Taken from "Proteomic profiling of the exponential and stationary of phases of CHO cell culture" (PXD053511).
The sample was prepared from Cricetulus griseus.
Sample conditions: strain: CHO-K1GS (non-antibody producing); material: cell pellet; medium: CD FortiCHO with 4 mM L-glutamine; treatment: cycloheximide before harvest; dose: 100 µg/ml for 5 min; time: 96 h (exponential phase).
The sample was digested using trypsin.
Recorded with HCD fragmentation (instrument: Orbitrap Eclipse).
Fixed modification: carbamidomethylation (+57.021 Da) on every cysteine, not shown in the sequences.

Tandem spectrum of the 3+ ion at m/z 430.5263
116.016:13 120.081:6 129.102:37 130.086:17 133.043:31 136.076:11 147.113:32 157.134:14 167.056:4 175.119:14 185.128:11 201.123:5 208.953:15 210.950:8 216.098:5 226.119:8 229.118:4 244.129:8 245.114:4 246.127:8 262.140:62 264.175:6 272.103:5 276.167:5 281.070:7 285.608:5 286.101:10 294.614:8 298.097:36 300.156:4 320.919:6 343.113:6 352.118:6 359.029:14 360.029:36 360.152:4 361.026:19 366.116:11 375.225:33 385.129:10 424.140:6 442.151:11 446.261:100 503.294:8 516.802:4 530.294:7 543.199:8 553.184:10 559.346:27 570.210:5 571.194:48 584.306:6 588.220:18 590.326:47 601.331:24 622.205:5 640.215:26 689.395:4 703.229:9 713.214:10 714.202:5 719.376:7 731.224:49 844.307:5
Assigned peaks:
| m/z | ion |
|---|---|
| 147.113 | y1 |
| 262.140 | y2 |
| 375.225 | y3 |
| 446.261 | y4 |
| 559.346 | y5 |
| 719.376 | y6 |
| 298.097 | b2 |
| 385.129 | b3 |
| 442.151 | b4 |
| 571.194 | b5 |
| 286.101 | b5^2+ |
| 731.224 | b6 |
| 366.116 | b6^2+ |
| 844.307 | b7 |
| 129.102 | y1-18 |
| 130.086 | y1-17 |
| 244.129 | y2-18 |
| 245.114 | y2-17 |
| 424.140 | b4-18 |
| 553.184 | b5-18 |
| 713.214 | b6-18 |
| 133.043 | a1 |
| 543.199 | a5 |
| 703.229 | a6 |
| 157.134 | int(IA-28) |
| 185.128 | int(IA) |
| 201.123 | int(LD-28) |
| 229.118 | int(LD) |
| 300.156 | int(ALD) |
Best match: CHSGECIALDK
Confidence: confident
Theoretical neutral mass: 1288.5540 Da | Matched intensity: 62% | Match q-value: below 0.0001 | Measured neutral mass: 1288.557 Da | Stretches of unproven order: C1-H2
Another precursor seems to contribute: KLSSNAVSQVTR, 3+, precursor 430.58. Ions: y1 175.119, y2 276.167, y4 503.294, b5 530.294, y5 590.326, b6 601.331, y6 689.395